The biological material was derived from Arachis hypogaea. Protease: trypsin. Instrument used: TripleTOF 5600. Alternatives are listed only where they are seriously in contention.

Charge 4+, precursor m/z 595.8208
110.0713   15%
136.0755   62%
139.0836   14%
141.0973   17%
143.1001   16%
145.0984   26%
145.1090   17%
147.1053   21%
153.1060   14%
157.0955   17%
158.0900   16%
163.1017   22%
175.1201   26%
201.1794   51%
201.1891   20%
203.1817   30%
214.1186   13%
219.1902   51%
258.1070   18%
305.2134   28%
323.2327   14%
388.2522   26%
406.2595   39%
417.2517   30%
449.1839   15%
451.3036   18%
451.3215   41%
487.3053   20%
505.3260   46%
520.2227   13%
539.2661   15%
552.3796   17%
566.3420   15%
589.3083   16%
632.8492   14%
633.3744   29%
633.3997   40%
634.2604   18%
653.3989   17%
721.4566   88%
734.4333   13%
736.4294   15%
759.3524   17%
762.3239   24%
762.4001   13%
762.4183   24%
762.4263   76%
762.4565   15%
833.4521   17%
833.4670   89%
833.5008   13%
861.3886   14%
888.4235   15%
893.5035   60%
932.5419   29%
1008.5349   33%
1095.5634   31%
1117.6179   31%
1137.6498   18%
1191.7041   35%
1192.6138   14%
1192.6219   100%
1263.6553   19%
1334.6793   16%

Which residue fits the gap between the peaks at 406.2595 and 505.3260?
Gap of 99.0665 observed, consistent with residue mass 99.0684 for valine (V).

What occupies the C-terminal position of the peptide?
Arginine [R].

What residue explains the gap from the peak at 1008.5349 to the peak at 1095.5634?
The match is serine (S): gap 87.0285, residue mass 87.0320.

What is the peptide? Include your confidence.
(itraq8)-TVQEAVNAAPSN(deam)GN(deam)GGK(itraq8)R (confidence 99%)

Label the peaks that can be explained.
ion	m/z
y1-17	158.0900
y1	175.1201
int. VN	214.1186
int. QE	258.1070
cleaved tag	305.2134
b1	406.2595
b2	505.3260
y4	721.4566
a4	734.4333
b4	762.4263
b5	833.4670
y6	893.5035
b6	932.5419
y7	1008.5349
y8	1095.5634
b8	1117.6179
y9	1192.6219
y10	1263.6553
y11	1334.6793

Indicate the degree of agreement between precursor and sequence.
The deviation from the calculated m/z of 595.8224 is -2.6 ppm.

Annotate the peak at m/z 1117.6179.
You are looking at b8 at m/z 1117.6179, which corresponds to the first 8 residues (TVQEAVNA), charge 1+.